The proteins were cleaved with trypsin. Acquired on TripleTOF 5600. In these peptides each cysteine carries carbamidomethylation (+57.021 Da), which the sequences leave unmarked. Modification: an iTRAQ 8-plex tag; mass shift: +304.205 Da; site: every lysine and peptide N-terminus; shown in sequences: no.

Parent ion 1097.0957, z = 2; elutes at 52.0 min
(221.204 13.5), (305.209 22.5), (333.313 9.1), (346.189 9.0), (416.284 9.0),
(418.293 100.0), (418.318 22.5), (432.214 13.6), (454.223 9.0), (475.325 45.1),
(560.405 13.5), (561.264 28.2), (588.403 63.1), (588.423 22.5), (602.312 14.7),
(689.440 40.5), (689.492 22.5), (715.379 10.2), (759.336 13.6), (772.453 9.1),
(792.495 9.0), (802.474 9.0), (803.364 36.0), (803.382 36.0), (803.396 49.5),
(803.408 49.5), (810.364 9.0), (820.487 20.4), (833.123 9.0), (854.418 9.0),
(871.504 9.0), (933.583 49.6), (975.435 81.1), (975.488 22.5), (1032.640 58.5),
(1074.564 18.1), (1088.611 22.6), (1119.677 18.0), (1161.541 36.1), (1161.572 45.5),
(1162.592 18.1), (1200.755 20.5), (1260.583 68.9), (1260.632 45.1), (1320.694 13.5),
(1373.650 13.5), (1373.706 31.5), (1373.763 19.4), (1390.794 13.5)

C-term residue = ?
Residue: arginine (R).

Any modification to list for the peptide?
No reportable modification.

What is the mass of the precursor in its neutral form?
Using (m/z − 1.00728) × 2, the mass is 2192.177 Da.

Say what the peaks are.
m/z 418.293: b1
m/z 432.214: y4
m/z 475.325: b2
m/z 560.405: a3
m/z 561.264: y5
m/z 588.403: b3
m/z 689.440: b4
m/z 792.495: a5
m/z 802.474: b5-H2O
m/z 803.396: y7
m/z 820.487: b5
m/z 933.583: b6
m/z 975.435: y9
m/z 1032.640: b7
m/z 1119.677: b8
m/z 1161.541: y11
m/z 1200.755: b9-H2O
m/z 1260.583: y12
m/z 1373.706: y13
m/z 1390.794: b11

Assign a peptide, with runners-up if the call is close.
IGITMLVSVGDLEEAGER [99%]

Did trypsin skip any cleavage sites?
Missed sites: 0.